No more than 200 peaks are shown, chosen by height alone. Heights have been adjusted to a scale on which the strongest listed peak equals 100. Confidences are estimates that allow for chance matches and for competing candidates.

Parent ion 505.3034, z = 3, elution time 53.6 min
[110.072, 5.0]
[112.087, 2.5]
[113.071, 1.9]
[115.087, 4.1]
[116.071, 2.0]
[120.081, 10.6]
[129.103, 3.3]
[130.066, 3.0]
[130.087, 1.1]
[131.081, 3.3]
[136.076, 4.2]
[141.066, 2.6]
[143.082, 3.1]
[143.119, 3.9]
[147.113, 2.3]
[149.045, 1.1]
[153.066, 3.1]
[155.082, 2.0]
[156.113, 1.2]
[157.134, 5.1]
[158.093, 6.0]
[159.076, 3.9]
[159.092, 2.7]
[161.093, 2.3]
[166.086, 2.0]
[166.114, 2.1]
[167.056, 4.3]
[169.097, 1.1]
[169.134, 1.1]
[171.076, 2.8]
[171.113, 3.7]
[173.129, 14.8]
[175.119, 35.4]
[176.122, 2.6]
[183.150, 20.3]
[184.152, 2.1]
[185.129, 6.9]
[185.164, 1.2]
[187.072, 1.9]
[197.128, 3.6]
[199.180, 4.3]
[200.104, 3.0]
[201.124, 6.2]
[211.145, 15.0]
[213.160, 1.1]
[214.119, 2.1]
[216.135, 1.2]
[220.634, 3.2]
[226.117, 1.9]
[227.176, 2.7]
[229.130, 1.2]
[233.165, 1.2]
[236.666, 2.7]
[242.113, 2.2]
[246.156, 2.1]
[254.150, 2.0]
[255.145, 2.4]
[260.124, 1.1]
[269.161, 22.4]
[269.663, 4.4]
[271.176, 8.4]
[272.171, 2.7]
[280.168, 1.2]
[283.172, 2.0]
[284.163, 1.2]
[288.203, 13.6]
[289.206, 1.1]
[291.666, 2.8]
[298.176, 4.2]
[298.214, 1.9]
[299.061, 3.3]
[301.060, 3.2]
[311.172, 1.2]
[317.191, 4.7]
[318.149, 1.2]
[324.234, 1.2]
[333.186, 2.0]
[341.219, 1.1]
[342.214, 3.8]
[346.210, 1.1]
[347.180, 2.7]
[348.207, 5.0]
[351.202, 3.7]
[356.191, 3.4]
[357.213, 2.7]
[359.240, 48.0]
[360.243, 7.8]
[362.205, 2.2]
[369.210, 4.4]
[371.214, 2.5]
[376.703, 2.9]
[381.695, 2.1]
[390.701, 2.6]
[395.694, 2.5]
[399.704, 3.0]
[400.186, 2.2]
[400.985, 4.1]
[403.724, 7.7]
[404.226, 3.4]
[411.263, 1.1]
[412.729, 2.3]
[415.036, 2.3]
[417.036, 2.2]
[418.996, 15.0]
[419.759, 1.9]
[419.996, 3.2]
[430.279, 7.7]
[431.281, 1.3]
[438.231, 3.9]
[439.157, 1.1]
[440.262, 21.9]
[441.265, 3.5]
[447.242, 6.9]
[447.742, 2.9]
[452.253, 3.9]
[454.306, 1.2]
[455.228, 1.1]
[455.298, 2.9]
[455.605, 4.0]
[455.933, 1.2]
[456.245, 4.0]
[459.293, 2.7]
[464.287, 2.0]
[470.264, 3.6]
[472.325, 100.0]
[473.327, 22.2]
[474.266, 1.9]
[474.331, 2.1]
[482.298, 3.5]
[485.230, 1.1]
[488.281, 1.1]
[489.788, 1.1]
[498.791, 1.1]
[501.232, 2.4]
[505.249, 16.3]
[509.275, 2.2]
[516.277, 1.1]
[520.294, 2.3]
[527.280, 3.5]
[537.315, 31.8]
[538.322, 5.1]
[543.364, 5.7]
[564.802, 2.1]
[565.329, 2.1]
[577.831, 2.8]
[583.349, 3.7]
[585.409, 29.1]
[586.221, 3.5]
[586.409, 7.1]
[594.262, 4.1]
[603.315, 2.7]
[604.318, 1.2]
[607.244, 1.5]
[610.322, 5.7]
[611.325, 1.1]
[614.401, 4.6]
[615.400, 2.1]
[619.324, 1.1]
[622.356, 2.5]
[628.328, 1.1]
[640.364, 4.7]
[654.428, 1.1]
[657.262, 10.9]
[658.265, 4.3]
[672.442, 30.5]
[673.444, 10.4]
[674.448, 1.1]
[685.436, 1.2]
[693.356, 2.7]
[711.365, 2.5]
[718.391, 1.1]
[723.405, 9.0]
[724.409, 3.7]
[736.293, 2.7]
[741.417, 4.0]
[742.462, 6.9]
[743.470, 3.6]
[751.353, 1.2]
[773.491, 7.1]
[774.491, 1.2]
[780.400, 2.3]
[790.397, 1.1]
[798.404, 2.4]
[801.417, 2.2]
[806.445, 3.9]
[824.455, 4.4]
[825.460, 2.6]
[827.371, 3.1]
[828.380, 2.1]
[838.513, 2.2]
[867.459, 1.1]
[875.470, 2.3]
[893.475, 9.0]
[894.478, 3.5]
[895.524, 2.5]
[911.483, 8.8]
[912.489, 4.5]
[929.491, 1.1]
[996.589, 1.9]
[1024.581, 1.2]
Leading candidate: IPISATGTTSILALR - confident, 99%
Chemical formula: C67H120N18O21 | Protein match: Nucleotide-binding protein (FRAAL6506, Q0RBQ5) | Protein positions: 396-410 | Observed mass: 1512.888 Da | Order not shown by the fragments: I1-P2, I3-S4
Interpreted peaks:
- 472.325: y4
- 359.240: y3
- 175.119: y1
- 672.442: y6
- 585.409: y5
- 473.327: y4 isotope
- 183.150: a2
- 211.145: b2
- 173.129: int(IS-CO)
- 288.203: y2
- 673.444: y6 isotope
- 723.405: b8-H2O
- 911.483: b10-H2O
- 271.176: y2-NH3
- 360.243: y3 isotope
- 586.409: y5 isotope
- 773.491: y7
- 185.129: int(LA)
- 201.124: int(IS)
- 158.093: y1-NH3
- 157.134: int(LA-CO)
- 640.364: b7
- 912.489: b10-H2O isotope
- 824.455: b9-H2O
- 199.180: int(IL-CO)
- 298.176: int(PIS)
- 741.417: b8
- 159.076: int(SA)
- 342.214: y3-NH3
- 724.409: b8-H2O isotope
- 583.349: b6
- 470.264: int(PISAT)
- 482.298: b5
- 527.280: int(PISATG)
- 131.081: int(SA-CO)
- 455.298: y4-NH3
- 236.666: y4 2+
- 227.176: int(IL)
- 141.066: int(SA-H2O)
- 825.460: b9-H2O isotope
- 176.122: y1 isotope
- 622.356: b7-H2O
- 112.087: imm(R-NH3)
- 242.113: int(SAT-H2O)
- 184.152: a2 isotope
- 474.331: y4 2nd isotope
- 464.287: b5-H2O
- 298.214: int(ILA)
- 280.168: int(PIS-H2O)
- 774.491: y7 isotope
- 454.306: a5
- 260.124: int(SAT)
- 289.206: y2 isotope
- 411.263: b4
- 654.428: y6-H2O
- 929.491: b10
- 674.448: y6 2nd isotope

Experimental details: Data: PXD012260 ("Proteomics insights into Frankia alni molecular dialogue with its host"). This sample is of Frankia alni ACN14a origin. Sample conditions: strain: ACN14a. Protein digestion was performed with trypsin. MS/MS acquired on Q Exactive.